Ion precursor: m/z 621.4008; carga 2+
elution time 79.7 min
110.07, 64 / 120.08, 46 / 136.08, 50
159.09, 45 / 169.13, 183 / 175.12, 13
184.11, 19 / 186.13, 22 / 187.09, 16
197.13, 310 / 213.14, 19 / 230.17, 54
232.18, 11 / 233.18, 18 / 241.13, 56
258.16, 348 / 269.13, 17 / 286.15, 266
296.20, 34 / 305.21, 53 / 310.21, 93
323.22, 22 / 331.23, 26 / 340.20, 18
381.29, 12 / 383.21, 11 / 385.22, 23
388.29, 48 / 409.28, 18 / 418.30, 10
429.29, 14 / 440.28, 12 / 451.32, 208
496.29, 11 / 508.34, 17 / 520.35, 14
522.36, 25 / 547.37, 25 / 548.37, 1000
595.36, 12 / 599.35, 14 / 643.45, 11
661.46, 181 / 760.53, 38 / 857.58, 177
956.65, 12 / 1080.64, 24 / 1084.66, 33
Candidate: WVVPVLPK[TMTpro]
Match confidence: very high
Chemical formula: C56[13C]7H101N11[15N]2O12
Share of listed intensity explained: 80%
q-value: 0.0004
Observed mass: 1240.787 Da
Order not shown by the fragments: W1-V2
Marked peaks:
mz,ion
451.32,y1
548.37,y2
661.46,y3
760.53,y4
857.58,y5
429.29,y5^2+
956.65,y6
286.15,b2
385.22,b3
643.45,y3-H2O
258.16,a2
169.13,int VP-CO
197.13,int VP
296.20,int VVP
310.21,int PVL
409.28,int VPVL
159.09,W immonium
305.21,whole tag

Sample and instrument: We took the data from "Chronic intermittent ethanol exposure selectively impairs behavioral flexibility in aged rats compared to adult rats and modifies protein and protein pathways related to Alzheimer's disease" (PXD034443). This sample is of Rattus norvegicus origin. The sample: material: hippocampus; time: young adult (8 weeks old at start); tmt mix: ethanol gavage and water gavage rats; fraction: 18. Digestion protease: trypsin. The data come from Q Exactive HF.